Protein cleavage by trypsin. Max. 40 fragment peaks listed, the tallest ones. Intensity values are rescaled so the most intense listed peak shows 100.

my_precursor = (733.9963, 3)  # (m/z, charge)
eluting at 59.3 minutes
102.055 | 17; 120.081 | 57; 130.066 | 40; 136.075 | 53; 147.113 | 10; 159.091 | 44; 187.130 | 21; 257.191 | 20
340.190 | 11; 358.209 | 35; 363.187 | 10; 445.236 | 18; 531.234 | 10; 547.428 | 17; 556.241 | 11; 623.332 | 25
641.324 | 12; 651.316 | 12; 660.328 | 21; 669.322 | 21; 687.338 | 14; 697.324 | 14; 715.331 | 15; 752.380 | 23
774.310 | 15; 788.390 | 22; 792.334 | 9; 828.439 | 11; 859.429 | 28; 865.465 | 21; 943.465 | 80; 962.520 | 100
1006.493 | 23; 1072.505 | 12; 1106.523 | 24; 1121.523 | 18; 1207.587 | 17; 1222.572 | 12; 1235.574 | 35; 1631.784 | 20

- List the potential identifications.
  QFNWDTWTDFAQNTSPNK
How sure: very strong

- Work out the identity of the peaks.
  * 120.081 = immonium F
* 147.113 = y1
* 159.091 = immonium W
* 358.209 = y3
* 445.236 = y4
* 660.328 = y6
* 788.390 = y7
* 792.334 = b6
* 859.429 = y8
* 1006.493 = y9
* 1121.523 = y10
* 1222.572 = y11